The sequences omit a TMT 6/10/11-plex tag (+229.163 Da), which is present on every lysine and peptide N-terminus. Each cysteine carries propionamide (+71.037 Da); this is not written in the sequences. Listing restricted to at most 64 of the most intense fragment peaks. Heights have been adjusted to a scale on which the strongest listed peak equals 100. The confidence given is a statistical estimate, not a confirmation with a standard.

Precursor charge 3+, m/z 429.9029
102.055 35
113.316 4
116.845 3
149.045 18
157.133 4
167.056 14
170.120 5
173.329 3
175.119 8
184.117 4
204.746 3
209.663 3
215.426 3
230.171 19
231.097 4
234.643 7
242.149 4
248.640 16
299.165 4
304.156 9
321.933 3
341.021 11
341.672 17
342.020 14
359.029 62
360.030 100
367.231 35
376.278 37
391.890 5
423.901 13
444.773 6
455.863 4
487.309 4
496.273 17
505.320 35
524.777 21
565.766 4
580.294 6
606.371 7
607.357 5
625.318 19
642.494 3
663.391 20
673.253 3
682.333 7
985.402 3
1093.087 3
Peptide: HEEGTEK 99%
PTMs: only the fixed ones; Chemical formula: C49[13C]8H92N12[15N]2O19; Theoretical neutral mass: 1286.6872 Da; Precursor mass error: -0.3 ppm; Share of listed intensity explained: 47%; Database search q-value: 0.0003; Source protein: Protein EVI2A (Evi2a, P20934); Protein's organism: Mus musculus; Observed mass: 1286.687 Da
Peak labels:
immonium E 102.055
b1²⁺ 184.117
whole tag 230.171
b2²⁺ 248.640
b3-H2O²⁺ 304.156
b4²⁺ 341.672
b1 367.231
y1 376.278
prec-H2O³⁺ 423.901
y2-H2O 487.309
b2 496.273
y2 505.320
y3 606.371
b3 625.318
y4 663.391
b4 682.333

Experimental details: Organism(s): Mus musculus. Experimental condition: material: brain myelin; mixed conditions: wild type and FA2H knockout at 6, 13 and 17 months. The digestion used trypsin. Acquisition instrument: LTQ Orbitrap Velos. The peak lists were processed by MaxQuant, which moves fragments of known charge to their 1+ m/z.